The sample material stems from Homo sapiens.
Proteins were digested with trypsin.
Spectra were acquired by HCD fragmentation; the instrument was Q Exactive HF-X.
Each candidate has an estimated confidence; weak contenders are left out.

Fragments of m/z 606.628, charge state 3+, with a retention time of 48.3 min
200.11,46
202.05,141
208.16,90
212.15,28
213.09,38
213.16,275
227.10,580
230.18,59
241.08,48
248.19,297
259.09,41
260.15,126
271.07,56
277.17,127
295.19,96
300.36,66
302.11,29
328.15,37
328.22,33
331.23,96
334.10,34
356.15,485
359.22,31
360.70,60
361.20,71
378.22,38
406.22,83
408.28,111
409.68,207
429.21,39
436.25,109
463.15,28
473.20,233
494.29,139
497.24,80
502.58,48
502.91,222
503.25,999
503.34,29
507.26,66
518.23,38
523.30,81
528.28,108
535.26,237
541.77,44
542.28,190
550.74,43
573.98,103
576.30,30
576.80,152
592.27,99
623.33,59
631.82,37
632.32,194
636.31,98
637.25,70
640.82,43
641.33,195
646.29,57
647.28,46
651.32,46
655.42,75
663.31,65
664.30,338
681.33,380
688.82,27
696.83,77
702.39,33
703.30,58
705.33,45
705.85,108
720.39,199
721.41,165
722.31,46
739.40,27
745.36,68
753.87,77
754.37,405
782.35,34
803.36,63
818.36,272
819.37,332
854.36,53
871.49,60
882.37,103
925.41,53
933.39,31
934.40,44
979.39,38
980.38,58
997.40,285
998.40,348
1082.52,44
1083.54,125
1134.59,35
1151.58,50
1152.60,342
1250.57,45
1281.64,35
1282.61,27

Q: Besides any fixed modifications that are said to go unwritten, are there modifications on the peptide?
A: Yes, the peptide has phosphorylation on S7, a SILAC label on K11 and a SILAC label on K16.

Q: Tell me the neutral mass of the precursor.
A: The value is 1816.862 Da, the product of (m/z − 1.00728) and 3.

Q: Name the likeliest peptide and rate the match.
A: IVPEEPS(+79.97)DSEK(+4.03)DLSGK(+4.03)
Confidence: 0.99

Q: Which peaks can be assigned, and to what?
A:
  208.16 y2+
  213.16 b2+
  295.19 y3+
  328.22 y6++
  408.28 y4+
  436.25 y8++
  523.30 y5+
  528.28 y10-H3PO4++
  576.80 y11-H3PO4++
  641.33 y12-H3PO4++
  655.42 y6+
  705.85 y13-H3PO4++
  754.37 y14-H3PO4++
  803.36 y14++
  871.49 y8+
  1152.60 y11-H3PO4+
  1250.57 y11+
  1281.64 y12-H3PO4+

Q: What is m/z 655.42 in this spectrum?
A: The peak at m/z 655.42 comes from y6+, that is, the last 6 residues (KDLSGK), charge 1+.

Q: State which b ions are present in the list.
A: b2.

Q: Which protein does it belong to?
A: Protein phosphatase 1 regulatory subunit 15B (PPP1R15B, Q5SWA1), residues 502 to 517.